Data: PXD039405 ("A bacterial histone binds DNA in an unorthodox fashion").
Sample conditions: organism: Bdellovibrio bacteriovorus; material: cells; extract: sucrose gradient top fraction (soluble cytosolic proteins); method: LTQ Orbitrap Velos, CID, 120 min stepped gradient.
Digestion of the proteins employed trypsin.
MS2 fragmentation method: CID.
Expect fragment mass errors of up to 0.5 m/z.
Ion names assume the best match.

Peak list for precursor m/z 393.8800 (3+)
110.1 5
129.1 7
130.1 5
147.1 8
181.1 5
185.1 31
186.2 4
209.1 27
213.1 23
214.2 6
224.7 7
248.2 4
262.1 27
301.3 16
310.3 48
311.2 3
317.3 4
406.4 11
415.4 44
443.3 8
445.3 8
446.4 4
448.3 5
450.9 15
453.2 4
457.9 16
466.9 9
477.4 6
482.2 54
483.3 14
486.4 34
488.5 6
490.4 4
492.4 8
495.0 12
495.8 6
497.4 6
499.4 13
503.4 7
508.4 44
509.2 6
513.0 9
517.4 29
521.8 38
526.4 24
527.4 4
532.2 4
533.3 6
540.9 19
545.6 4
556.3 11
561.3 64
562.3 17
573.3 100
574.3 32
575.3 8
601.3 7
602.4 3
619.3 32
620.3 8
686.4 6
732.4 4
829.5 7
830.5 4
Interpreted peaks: y1-H2O at 129.1, y1 at 147.1, a2 at 181.1, b2 at 209.1, b5 2+ at 224.7, y2 at 248.2, b3-H2O at 262.1, y5-H2O 2+ or y8 3+ at 301.3, y5 2+ at 310.3, y7-H2O 2+ at 406.4, y7 2+ at 415.4, b5 at 448.3, y8 2+ at 450.9, b9-H2O 2+ at 457.9, b9 2+ at 466.9, y4 at 482.2, y4 13C at 483.3, y9 2+ at 486.4, b10-H2O 2+ at 508.4, b10 2+ at 517.4, y10 2+ at 521.8, b6 at 561.3, b6 13C at 562.3, y5 at 619.3, y5 13C at 620.3, y6 at 732.4, y7 at 829.5, y7 13C at 830.5
Best match: HAAAPLHSFTK (confidence 0.99)
Formula: C54H82N16O14
Precursor error: -1.2 ppm
Cleavages seen: 9 of 10
Source protein: Thiol:disulfide interchange protein dsbA (dsbA, Q6MLA8)
Location: 250-260
Precursor neutral mass: 1178.618 Da